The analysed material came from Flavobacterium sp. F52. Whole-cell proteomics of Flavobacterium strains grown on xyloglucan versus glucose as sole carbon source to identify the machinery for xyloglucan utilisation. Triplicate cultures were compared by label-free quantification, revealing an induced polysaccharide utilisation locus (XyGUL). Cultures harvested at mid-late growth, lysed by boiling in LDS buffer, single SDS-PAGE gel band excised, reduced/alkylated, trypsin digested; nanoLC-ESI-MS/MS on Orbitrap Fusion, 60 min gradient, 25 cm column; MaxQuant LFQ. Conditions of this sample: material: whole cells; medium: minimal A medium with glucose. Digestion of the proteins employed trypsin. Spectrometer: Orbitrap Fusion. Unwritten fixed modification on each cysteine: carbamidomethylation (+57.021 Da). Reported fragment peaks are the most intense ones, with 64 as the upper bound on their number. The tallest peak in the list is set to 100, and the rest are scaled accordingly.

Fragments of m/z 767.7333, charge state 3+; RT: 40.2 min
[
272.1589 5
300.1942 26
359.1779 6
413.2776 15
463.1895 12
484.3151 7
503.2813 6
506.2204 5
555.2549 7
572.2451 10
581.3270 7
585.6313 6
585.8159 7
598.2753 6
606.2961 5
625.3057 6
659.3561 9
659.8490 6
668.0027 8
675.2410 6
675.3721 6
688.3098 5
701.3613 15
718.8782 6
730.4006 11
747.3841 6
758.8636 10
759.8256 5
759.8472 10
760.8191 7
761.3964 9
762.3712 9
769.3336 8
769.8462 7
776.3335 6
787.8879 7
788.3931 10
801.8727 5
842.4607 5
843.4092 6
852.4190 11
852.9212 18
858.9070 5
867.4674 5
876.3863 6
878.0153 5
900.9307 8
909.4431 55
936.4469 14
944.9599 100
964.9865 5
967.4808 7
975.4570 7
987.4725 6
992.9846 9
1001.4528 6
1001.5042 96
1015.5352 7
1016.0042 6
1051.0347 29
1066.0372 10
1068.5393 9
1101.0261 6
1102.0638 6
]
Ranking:
1. SLVIANEEQFGVFHNLNEIK	near certain, 99%
Modified residues: none
Molecular formula: C104H161N27O32
Calculated monoisotopic mass: 2300.1801 Da
Intensity explained: 62%
Bond coverage: 12 of 19
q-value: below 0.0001
Precursor neutral mass: 2300.178 Da
Assigned peaks:
y16++ 944.9599
y17++ 1001.5042
y15++ 909.4431
y18++ 1051.0347
b3 300.1942
y14++ isotope 852.9212
b4 413.2776
y16-NH3++ 936.4469
y6 730.4006
y14++ 852.4190
y13++ isotope 788.3931
y11++ 659.3561
y17-NH3++ 992.9846
y17+++ 668.0027
y15-NH3++ 900.9307
y10++ 585.8159
b9-NH3 967.4808
b5 484.3151
b6-NH3 581.3270
y13++ 787.8879
b15++ 843.4092
y4 503.2813
y7 867.4674